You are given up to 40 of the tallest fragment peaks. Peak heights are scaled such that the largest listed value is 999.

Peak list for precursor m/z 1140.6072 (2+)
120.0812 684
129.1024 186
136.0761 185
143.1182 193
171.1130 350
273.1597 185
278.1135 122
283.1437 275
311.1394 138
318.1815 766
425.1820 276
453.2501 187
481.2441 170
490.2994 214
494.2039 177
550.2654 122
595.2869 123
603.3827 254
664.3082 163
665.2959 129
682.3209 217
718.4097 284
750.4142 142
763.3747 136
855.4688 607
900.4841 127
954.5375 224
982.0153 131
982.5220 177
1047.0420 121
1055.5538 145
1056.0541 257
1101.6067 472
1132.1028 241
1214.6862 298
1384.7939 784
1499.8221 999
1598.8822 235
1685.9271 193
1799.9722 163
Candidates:
  AVFYNSVN[+0.9840]GIIFVHDLTNKK, probability 99%
Modified residues: deamidation on N8
Molecular formula: C106H162N26O30
Error: +2.1 ppm
Matched intensity: 93%
Bond coverage: 14 of 19
Protein match: Rab-like protein 3 (RABL3, Q5HYI8)
Taxon: Homo sapiens
Neutral mass: 2279.200 Da
Identified fragments: {"y13": 1499.82, "y12": 1384.79, "b3": 318.18, "immonium F": 120.08, "y7": 855.47, "y9": 1101.61, "b2": 171.11, "y10": 1214.69, "y6": 718.41, "internal FYN": 425.18, "internal FY-CO": 283.14, "y18^2+ 13C": 1056.05, "y5": 603.38, "y14": 1598.88, "y8": 954.54, "b6": 682.32, "y4": 490.30, "y15": 1685.93, "a2": 143.12, "a4": 453.25, "y1-H2O": 129.10, "immonium Y": 136.08, "y17^2+ 13C": 982.52, "b4": 481.24, "b6-H2O": 664.31, "y16": 1799.97, "y18^2+": 1055.55, "y13^2+": 750.41, "internal FY": 311.14, "b7-H2O": 763.37, "y17^2+": 982.02, "b6-NH3": 665.30, "y16^2+": 900.48, "b5": 595.29, "internal YN": 278.11, "y18-NH3^2+": 1047.04}

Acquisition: Sample from Homo sapiens. The sample: material: kidney tissue; method: LC-MS/MS, Q Exactive HF. The protease used was trypsin. Note that fragmentation was by HCD.